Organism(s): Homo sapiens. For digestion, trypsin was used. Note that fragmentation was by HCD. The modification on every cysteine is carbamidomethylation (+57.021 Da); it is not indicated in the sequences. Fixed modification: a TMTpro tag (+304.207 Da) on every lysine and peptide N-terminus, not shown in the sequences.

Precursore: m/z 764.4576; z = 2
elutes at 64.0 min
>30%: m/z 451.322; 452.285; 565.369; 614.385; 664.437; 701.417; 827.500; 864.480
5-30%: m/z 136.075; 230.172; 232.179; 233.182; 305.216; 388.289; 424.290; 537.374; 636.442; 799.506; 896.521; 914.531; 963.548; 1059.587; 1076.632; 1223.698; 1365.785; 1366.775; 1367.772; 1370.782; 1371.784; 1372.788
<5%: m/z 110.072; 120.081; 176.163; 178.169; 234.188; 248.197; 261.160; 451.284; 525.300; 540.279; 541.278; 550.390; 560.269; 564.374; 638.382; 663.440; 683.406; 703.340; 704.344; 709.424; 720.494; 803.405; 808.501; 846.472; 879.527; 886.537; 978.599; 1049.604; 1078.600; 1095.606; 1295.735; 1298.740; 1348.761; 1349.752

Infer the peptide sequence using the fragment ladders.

Precursor m/z 764.4576, charge 2+, neutral mass 1526.901 Da.

y series, C-terminal end first, starting from the mass of water plus a proton (19.018):
y1 451.322: +432.304 = K(+304.21)
y2 614.385: +163.063 = Y
y3 701.417: +87.032 = S
y4 864.480: +163.063 = Y
y5 963.548: +99.068 = V
y6 1076.632: +113.084 = L/I
Last y ion to MH+: 451.28 = F with the terminal +304.21

b series, N-terminal end first, starting from the mass of a proton (1.007):
b1 452.285: +451.278 = F with the terminal +304.21
b2 565.369: +113.084 = L/I
b3 664.437: +99.068 = V
b4 827.500: +163.063 = Y
b5 914.531: +87.031 = S
The gap from the last b ion to the whole peptide (MH+, less water) is 595.37, which corresponds to a gap consistent with K(+304.21) + Y

The matched peptide reads FIVYSYK and has a calculated mass of 1526.899 Da. The masses do not tell L from I, so that choice is not read from the ladders.

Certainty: 99%
Annotation:
451.322 y1
614.385 y2
701.417 y3
864.480 y4
963.548 y5
1076.632 y6
452.285 b1
565.369 b2
664.437 b3
827.500 b4
914.531 b5
683.406 y3-18
846.472 y4-18
896.521 b5-18
1059.587 b6-18
424.290 a1
537.374 a2
636.442 a3
799.506 a4
886.537 a5
120.081 immonium F
136.075 immonium Y
305.216 whole tag